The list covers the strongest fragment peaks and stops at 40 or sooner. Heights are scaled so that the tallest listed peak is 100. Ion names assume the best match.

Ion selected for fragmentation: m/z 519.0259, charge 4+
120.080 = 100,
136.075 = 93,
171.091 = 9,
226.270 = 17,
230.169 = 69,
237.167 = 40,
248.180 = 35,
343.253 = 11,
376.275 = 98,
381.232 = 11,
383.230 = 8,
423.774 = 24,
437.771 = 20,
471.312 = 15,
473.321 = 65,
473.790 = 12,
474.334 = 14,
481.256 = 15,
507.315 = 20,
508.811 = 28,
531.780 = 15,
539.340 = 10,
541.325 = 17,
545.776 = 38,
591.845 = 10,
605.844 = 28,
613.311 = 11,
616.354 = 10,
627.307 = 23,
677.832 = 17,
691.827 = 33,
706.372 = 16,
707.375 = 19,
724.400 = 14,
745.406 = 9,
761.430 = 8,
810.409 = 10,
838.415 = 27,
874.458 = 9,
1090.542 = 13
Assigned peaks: 376.275 = y1; 473.321 = y2; 237.167 = y2^2; 481.256 = b5^2; 1090.542 = b6; 545.776 = b6^2; 627.307 = b7^2; 691.827 = b8^2; 120.080 = imm. F; 136.075 = imm. Y; 230.169 = whole tag
Possible identities:
1) (+229.16)-RWYPEEYEFAPK(+229.16) (secure, 99%)
Formula: C94[13C]8H143N19[15N]2O25 | Calculated monoisotopic mass: 2072.0773 Da | Error: -1.4 ppm | Matched intensity: 56% | Backbone bonds with an ion: 6 of 11 | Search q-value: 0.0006 | Protein: Oligoribonuclease, mitochondrial (REXO2, Q9Y3B8) | Location: 178-189 | Organism: Homo sapiens

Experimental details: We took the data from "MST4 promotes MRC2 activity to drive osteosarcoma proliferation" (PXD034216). Origin (species): Homo sapiens. Sample conditions: strain: SaOS-2; material: osteosarcoma cells; tmt mix: MST4 overexpression and empty vector control, three replicates each. The digestion used trypsin. Instrument: Orbitrap Fusion; fragmentation: HCD.